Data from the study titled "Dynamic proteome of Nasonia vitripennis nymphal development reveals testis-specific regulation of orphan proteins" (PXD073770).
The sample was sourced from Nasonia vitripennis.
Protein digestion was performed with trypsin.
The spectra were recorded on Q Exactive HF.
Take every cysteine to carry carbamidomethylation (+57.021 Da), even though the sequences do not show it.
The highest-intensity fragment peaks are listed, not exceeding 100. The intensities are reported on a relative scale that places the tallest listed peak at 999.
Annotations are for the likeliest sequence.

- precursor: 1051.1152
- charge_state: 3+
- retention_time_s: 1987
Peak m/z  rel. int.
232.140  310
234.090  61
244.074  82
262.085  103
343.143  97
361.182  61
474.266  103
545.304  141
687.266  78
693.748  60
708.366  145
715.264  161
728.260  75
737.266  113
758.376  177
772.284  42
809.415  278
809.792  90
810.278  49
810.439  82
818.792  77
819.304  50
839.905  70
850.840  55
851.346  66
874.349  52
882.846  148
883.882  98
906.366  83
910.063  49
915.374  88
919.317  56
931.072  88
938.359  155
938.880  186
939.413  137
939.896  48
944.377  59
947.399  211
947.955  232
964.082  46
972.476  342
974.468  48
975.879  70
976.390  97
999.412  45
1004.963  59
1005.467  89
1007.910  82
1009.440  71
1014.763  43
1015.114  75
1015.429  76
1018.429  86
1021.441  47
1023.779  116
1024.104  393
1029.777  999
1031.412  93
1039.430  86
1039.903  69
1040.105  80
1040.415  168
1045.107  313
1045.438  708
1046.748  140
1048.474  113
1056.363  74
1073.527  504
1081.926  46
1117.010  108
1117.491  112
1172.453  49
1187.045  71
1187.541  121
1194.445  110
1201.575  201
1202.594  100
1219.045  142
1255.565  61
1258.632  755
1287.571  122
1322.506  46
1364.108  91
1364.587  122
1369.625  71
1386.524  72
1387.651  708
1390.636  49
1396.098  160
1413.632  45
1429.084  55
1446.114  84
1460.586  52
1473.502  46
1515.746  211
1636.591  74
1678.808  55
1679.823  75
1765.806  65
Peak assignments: 232.140 -> y(2), 361.182 -> y(3), 474.266 -> y(4), 545.304 -> y(5), 708.366 -> y(6), 809.415 -> y(7), 972.476 -> y(8), 1073.527 -> y(9), 1201.575 -> y(10), 1387.651 -> y(12), 1515.746 -> y(13), 758.376 -> y(13) 2+, 1678.808 -> y(14), 839.905 -> y(14) 2+, 1004.963 -> y(17) 2+, 1048.474 -> y(18) 2+, 1117.010 -> y(19) 2+, 1219.045 -> y(21) 2+, 1287.571 -> y(22) 2+, 964.082 -> y(25) 3+, 262.085 -> b(2), 715.264 -> b(6), 772.284 -> b(7), 919.317 -> b(8), 693.748 -> b(12) 2+, 737.266 -> b(13) 2+, 1636.591 -> b(14), 818.792 -> b(14) 2+, 882.846 -> b(15) 2+, 975.879 -> b(17) 2+, 1039.903 -> b(18) 2+, 1396.098 -> b(24) 2+, 1460.586 -> b(25) 2+, 1369.625 -> y(12)-H2O, 1187.045 -> y(21)-CH4SO 2+, 1255.565 -> y(22)-CH4SO 2+, 244.074 -> b(2)-H2O, 343.143 -> b(3)-H2O, 1194.445 -> b(11)-CH4SO, 1322.506 -> b(12)-CH4SO, 728.260 -> b(13)-H2O 2+, 809.792 -> b(14)-H2O 2+, 810.278 -> b(14)-NH3 2+, 938.359 -> b(16)-H2O 2+, 1081.926 -> b(19)-NH3 2+, 234.090 -> a(2), 687.266 -> a(6), 1029.777 -> prec-CH4SO 3+, 1045.107 -> prec-H2O 3+, 1045.438 -> prec-NH3 3+, 1005.467 -> y(17) 2+ M+1, 1187.541 -> y(21)-CH4SO 2+ M+1, 1679.823 -> y(14) M+1
Proposed peptide: CTVGCHGM[+15.9949]HSDQSYKEGQTYTYALEGR (confidence 99%)
Mods: oxidation on M8
Molecular formula: C130H195N39O47S3
Precursor mass error: +0.3 ppm
Cleavages seen: 20 of 26
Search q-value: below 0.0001
Protein match: Apolipophorins (100120378, A0A7M7G5E8)
Taxon: Nasonia vitripennis
Measured neutral mass: 3150.324 Da
Residues the ladder does not order: C1-T2, V3-C5, D11-Q12, E16-G17, G26-R27